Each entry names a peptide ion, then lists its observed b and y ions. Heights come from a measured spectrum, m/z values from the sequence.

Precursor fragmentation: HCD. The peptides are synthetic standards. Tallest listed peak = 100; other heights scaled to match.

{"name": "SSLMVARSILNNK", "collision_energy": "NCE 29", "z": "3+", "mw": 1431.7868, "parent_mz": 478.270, "masses": [147.113, 175.071, 261.156, 288.155, 375.199, 422.754, 458.272, 488.283, 507.806, 573.327, 629.869, 673.385, 688.399, 915.537, 1014.605], "heights": [15, 18, 9, 6, 7, 2, 12, 7, 57, 100, 71, 21, 2, 4, 2], "assignment": ["y1+", "b2+", "y2+", "b3+", "y3+", "y7++", "y8++", "y4+", "y9++", "y10++", "y11++", "y12++", "y6+", "y8+", "y9+"]}

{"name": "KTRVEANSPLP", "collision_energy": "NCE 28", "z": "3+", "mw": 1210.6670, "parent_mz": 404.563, "masses": [116.071, 229.155, 400.225, 443.741, 492.267, 548.809, 614.362, 685.399, 799.442, 886.474], "heights": [100, 5, 8, 59, 36, 8, 2, 1, 5, 12], "assignment": ["y1+", "y2+", "b7++", "b8++", "b9++", "b10++", "b5+", "b6+", "b7+", "b8+"]}

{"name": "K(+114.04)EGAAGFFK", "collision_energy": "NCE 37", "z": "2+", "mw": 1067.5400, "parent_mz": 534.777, "masses": [147.113, 286.145, 294.181, 372.188, 429.209, 441.250, 498.271, 500.246, 569.308, 571.283, 628.305, 640.345, 697.367, 775.373, 826.409], "heights": [67, 1, 96, 13, 4, 20, 30, 8, 32, 9, 16, 9, 100, 15, 39], "assignment": ["y1+", "b5++", "y2+", "b2+", "b3+", "y3+", "y4+", "b4+", "y5+", "b5+", "b6+", "y6+", "y7+", "b7+", "y8+"]}

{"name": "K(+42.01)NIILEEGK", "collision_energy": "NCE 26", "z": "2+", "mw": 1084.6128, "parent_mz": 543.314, "masses": [147.113, 204.134, 285.156, 333.177, 398.240, 462.219, 511.324, 575.304, 624.408, 688.388, 753.451, 801.472, 882.493, 915.515], "heights": [4, 32, 88, 25, 70, 34, 22, 75, 8, 100, 7, 90, 5, 40], "assignment": ["y1+", "y2+", "b2+", "y3+", "b3+", "y4+", "b4+", "y5+", "b5+", "y6+", "b6+", "y7+", "b7+", "y8+"]}

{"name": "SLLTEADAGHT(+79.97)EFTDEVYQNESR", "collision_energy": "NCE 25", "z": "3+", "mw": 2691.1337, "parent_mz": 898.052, "masses": [175.119, 201.123, 262.151, 314.207, 391.194, 398.683, 415.255, 505.237, 544.298, 620.776, 633.295, 694.310, 777.330, 796.358, 801.399, 834.843, 895.427, 946.378, 948.899, 981.897, 1024.469, 1039.410, 1074.929, 1139.496, 1189.974, 1240.544, 1246.516, 1305.536, 1387.612, 1452.604], "heights": [4, 46, 6, 19, 7, 6, 11, 20, 10, 3, 27, 8, 9, 100, 4, 16, 29, 5, 6, 9, 13, 14, 19, 33, 47, 11, 24, 8, 9, 7], "assignment": ["y1+", "b2+", "y2+", "b3+", "y3+", "y6++", "b4+", "y4+", "b5+", "y10++", "y5+", "y11++", "b14++", "y6+", "b8+", "b15++", "y7+", "y15++", "b17++", "y16++", "y8+", "y17++", "y18++", "y9+", "y20++", "y10+", "y21++", "b12+", "y11+", "b13+"]}

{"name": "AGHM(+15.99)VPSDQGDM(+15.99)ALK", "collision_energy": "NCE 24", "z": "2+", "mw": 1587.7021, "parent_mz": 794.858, "masses": [147.113, 260.197, 266.125, 331.234, 413.160, 478.269, 512.229, 629.745, 650.318, 665.264, 721.806, 730.829, 759.340, 778.376, 811.340, 980.435, 1077.488, 1111.447, 1176.557, 1323.592, 1329.520, 1442.604], "heights": [4, 3, 16, 3, 29, 9, 78, 3, 3, 7, 6, 64, 3, 13, 13, 2, 100, 6, 20, 11, 2, 4], "assignment": ["y1+", "y2+", "b3+", "y3+", "b4+", "y4+", "b5+", "b12++", "y6+", "b13++", "b14++", "y13++", "y14++", "y7+", "b8+", "y9+", "y10+", "b11+", "y11+", "y12+", "b13+", "b14+"]}

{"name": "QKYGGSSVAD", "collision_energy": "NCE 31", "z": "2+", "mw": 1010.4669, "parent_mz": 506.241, "masses": [134.045, 205.082, 257.161, 304.150, 354.669, 404.203, 420.224, 477.246, 534.267, 621.299, 708.331, 807.400, 878.437, 883.416], "heights": [42, 100, 2, 2, 9, 10, 5, 2, 3, 3, 25, 27, 3, 4], "assignment": ["y1+", "y2+", "b2+", "y3+", "b7++", "b8++", "b3+", "b4+", "b5+", "b6+", "b7+", "b8+", "b9+", "y9+"]}

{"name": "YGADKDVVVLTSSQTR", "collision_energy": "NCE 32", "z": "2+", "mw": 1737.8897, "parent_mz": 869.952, "masses": [175.119, 221.092, 276.167, 292.129, 404.225, 407.156, 491.257, 535.251, 578.289, 650.278, 666.878, 679.337, 724.391, 749.346, 759.910, 788.420, 792.421, 848.415, 891.489, 947.483, 990.558, 1060.567, 1089.626, 1161.615, 1204.653, 1332.748, 1447.775, 1518.812], "heights": [8, 17, 3, 10, 2, 31, 7, 15, 24, 32, 14, 49, 6, 38, 2, 7, 71, 30, 96, 15, 100, 7, 49, 2, 70, 10, 4, 1], "assignment": ["y1+", "b2+", "y2+", "b3+", "y3+", "b4+", "y4+", "b5+", "y5+", "b6+", "y12++", "y6+", "y13++", "b7+", "y14++", "y15++", "y7+", "b8+", "y8+", "b9+", "y9+", "b10+", "y10+", "b11+", "y11+", "y12+", "y13+", "y14+"]}

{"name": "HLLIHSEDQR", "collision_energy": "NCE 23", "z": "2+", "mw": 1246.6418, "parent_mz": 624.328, "masses": [175.119, 251.150, 303.178, 364.234, 477.318, 499.257, 555.799, 614.377, 634.279, 771.338, 884.422, 945.479, 997.506], "heights": [4, 71, 100, 28, 35, 5, 22, 15, 20, 52, 42, 84, 90], "assignment": ["y1+", "b2+", "y2+", "b3+", "b4+", "y8++", "y9++", "b5+", "y5+", "y6+", "y7+", "b8+", "y8+"]}

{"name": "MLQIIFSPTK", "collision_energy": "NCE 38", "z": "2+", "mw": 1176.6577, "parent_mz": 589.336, "masses": [147.113, 245.132, 248.160, 345.213, 373.190, 432.245, 486.274, 579.314, 692.398, 805.482, 933.540, 1046.625], "heights": [14, 25, 15, 100, 34, 64, 5, 48, 57, 45, 23, 8], "assignment": ["y1+", "b2+", "y2+", "y3+", "b3+", "y4+", "b4+", "y5+", "y6+", "y7+", "y8+", "y9+"]}

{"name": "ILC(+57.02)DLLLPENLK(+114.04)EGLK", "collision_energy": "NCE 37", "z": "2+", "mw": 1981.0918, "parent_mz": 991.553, "masses": [147.113, 227.175, 317.218, 387.206, 446.261, 502.233, 615.317, 688.399, 728.401, 801.483, 915.526, 1044.568, 1141.621, 1254.705, 1367.789], "heights": [7, 26, 6, 10, 7, 56, 28, 25, 5, 11, 12, 7, 100, 28, 7], "assignment": ["y1+", "b2+", "y3+", "b3+", "y4+", "b4+", "b5+", "y5+", "b6+", "y6+", "y7+", "y8+", "y9+", "y10+", "y11+"]}

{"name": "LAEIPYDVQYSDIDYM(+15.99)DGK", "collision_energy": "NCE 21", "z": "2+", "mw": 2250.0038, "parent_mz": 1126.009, "masses": [185.128, 204.134, 314.171, 319.161, 427.255, 466.197, 524.308, 629.260, 687.371, 744.287, 802.398, 857.371, 901.467, 912.885, 969.427, 972.398, 1029.525, 1033.949, 1059.430, 1192.589, 1222.493, 1279.620, 1350.552, 1394.647, 1449.620, 1507.731, 1564.647, 1622.758, 1727.710, 1824.763], "heights": [8, 3, 53, 2, 31, 3, 2, 5, 3, 9, 4, 3, 7, 100, 15, 4, 5, 4, 11, 4, 10, 1, 11, 2, 5, 2, 5, 2, 3, 42], "assignment": ["b2+", "y2+", "b3+", "y3+", "b4+", "y4+", "b5+", "y5+", "b6+", "y6+", "b7+", "y7+", "b8+", "y15++", "y16++", "y8+", "b9+", "y17++", "y9+", "b10+", "y10+", "b11+", "y11+", "b12+", "y12+", "b13+", "y13+", "b14+", "y14+", "y15+"]}